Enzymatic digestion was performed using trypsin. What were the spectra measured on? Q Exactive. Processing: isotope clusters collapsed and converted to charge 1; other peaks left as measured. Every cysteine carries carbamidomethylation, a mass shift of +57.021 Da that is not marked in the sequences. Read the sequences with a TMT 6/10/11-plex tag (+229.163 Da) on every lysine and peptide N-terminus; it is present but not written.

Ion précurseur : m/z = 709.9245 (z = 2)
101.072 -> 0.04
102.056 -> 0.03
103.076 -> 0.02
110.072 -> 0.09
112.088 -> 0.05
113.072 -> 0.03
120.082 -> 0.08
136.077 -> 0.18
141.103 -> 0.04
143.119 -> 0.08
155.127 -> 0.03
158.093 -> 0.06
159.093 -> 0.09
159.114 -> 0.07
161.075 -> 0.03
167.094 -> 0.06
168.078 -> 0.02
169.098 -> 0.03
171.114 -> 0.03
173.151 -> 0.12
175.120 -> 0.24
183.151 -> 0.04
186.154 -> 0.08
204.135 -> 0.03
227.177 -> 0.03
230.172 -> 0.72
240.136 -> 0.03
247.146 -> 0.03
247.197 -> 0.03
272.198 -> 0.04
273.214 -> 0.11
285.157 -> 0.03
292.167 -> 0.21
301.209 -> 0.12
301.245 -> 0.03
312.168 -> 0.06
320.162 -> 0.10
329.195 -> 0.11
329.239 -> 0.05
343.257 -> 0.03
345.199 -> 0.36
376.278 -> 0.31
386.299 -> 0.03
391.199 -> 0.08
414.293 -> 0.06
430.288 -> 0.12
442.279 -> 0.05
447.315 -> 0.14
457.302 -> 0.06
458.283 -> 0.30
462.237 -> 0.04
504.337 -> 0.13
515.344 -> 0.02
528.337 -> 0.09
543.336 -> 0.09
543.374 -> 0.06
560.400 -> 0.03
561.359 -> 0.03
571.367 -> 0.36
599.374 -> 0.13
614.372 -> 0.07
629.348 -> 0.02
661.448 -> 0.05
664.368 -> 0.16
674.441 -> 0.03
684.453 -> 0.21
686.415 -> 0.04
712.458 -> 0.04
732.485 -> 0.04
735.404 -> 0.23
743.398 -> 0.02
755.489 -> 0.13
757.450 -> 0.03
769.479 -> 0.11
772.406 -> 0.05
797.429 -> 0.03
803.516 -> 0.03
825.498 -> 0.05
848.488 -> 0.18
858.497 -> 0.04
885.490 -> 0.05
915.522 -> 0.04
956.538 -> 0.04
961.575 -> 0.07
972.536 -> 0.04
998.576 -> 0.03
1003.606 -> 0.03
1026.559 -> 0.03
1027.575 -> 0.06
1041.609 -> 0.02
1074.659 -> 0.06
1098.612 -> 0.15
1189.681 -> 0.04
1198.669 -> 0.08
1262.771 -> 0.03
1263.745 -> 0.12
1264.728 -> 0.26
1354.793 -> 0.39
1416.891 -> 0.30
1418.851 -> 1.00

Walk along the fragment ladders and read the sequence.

A neutral mass of 1417.834 Da follows from the precursor at m/z 709.9245 with charge 2+.

y ions in order from the C-terminus, measured from water plus a proton (19.018):
y1 376.278: +357.260 = K(+229.16)
y2 447.315: +71.037 = A
y3 504.337: +57.022 = G
y4 664.368: +160.031 = C(+57.02)
y5 735.404: +71.036 = A
y6 848.488: +113.084 = L/I
y7 961.575: +113.087 = L/I
y8 1074.659: +113.084 = L/I
What is left from the last y ion to MH+: 344.18 = D with the terminal +229.16

The b ions, taken from the N-terminus, build up from a proton (1.007):
b1 345.199: +344.192 = D with the terminal +229.16
b2 458.283: +113.084 = L/I
b3 571.367: +113.084 = L/I
b4 684.453: +113.086 = L/I
b5 755.489: +71.036 = A
b6 915.522: +160.033 = C(+57.02)
b7 972.536: +57.014 = G
From the end of the b ladder to the whole peptide (MH+, less water): 428.30 = a gap that could be A + K(+229.16)

The spectrum matches DLLLACGAK, whose calculated mass is 1417.837 Da. The steps do not tell L from I, so the letters chosen there are not shown by the ladders.

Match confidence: 0.99
Marked peaks: 376.278 -> y1 +K, 447.315 -> y2 +A, 504.337 -> y3 +G, 664.368 -> y4 +C, 735.404 -> y5 +A, 848.488 -> y6 +L, 961.575 -> y7 +L, 1074.659 -> y8 +L, 345.199 -> b1 +D, 458.283 -> b2 +L, 571.367 -> b3 +L, 684.453 -> b4 +L, 755.489 -> b5 +A, 915.522 -> b6 +C, 972.536 -> b7 +G, 430.288 -> a2, 543.374 -> a3, 1418.851 -> precursor, 230.172 -> whole tag